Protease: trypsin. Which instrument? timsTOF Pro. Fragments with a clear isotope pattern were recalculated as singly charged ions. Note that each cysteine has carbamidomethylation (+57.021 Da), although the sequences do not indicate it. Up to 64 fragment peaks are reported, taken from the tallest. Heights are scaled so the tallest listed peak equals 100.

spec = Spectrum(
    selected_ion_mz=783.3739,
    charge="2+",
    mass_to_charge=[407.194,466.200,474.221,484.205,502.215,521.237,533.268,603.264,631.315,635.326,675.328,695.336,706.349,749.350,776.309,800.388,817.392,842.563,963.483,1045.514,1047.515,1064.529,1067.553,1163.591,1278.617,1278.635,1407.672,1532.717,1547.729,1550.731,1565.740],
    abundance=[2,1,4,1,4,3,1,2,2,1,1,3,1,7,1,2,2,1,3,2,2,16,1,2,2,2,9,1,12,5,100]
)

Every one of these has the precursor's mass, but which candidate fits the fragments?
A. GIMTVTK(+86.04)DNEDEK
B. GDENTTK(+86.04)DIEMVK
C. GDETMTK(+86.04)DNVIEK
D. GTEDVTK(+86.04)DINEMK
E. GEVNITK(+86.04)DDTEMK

D, which is GTEDVTK(+86.04)DINEMK.

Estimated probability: 90%
Explained peaks:
* 407.194 = y3
* 474.221 = a5
* 484.205 = b5-H2O
* 502.215 = b5
* 521.237 = y4
* 603.264 = b6
* 695.336 = y11-H2O(2+)
* 749.350 = y6
* 817.392 = b7
* 963.483 = y7
* 1045.514 = b9
* 1047.515 = y8-NH3
* 1064.529 = y8
* 1163.591 = y9
* 1278.617 = y10
* 1407.672 = y11
* 1565.740 = precursor